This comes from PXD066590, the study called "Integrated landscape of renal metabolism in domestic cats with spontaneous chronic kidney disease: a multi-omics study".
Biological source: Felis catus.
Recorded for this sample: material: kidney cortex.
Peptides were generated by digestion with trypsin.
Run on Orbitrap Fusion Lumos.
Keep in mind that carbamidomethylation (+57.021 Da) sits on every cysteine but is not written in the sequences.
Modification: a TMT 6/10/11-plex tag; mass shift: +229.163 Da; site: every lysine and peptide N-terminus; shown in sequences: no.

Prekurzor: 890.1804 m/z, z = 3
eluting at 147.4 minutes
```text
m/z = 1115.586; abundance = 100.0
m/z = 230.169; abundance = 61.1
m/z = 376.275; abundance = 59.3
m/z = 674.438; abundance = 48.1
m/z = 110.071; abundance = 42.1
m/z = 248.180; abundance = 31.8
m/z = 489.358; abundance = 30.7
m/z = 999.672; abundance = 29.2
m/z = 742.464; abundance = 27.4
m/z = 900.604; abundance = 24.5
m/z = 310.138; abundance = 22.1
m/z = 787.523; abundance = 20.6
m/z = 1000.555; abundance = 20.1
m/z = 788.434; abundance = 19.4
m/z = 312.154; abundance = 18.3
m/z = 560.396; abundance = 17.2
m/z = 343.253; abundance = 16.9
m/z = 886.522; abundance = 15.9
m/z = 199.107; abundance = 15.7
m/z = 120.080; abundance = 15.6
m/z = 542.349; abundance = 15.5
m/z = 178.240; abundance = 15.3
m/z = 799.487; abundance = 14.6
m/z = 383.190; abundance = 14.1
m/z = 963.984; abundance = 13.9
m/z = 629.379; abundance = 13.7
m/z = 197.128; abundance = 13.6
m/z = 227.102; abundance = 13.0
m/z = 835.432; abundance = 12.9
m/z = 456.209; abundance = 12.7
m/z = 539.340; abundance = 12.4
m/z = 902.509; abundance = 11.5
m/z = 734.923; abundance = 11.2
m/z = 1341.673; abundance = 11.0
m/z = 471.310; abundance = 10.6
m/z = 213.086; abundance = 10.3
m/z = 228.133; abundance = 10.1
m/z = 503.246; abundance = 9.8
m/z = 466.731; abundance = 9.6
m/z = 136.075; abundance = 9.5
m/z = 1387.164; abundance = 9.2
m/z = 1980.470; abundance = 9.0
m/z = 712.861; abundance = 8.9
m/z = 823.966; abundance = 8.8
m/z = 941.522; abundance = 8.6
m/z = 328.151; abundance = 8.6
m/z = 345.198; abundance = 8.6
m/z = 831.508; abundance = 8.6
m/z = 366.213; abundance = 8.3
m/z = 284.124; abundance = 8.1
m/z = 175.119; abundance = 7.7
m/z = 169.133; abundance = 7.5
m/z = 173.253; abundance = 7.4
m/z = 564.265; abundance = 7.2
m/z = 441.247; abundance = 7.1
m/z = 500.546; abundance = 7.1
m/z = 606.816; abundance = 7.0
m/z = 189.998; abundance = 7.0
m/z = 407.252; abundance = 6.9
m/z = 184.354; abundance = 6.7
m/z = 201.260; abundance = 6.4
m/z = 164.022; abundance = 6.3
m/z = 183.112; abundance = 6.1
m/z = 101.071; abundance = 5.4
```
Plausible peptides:
  LGAASLGSNDPETQVVLINAIK (prob. 99%)
Modifications: only the fixed ones | Theoretical neutral mass: 2667.5213 Da | Mass error: -0.7 ppm | Share of listed intensity explained: 60% | Cleavages seen: 17 of 21 | Protein match: Talin 2 (TLN2, A0ABI7ZL41) | Taxon: Felis catus | Neutral mass: 2667.519 Da
Fragment annotation: 1115.586 -> b10, 230.169 -> cleaved tag, 376.275 -> y1, 674.438 -> y4, 489.358 -> y2, 999.672 -> y7, 742.464 -> b6, 900.604 -> y6, 310.138 -> internal PET-H2O, 787.523 -> y5, 1000.555 -> b9, 560.396 -> y3, 343.253 -> b1, 886.522 -> b8, 199.107 -> internal PE-CO, 542.349 -> b4, 799.487 -> b7, 629.379 -> b5, 227.102 -> internal PE, 456.209 -> internal PETQ, 1341.673 -> b12, 471.310 -> b3, 213.086 -> internal DP, 228.133 -> internal QV, 328.151 -> internal PET, 101.071 -> immonium Q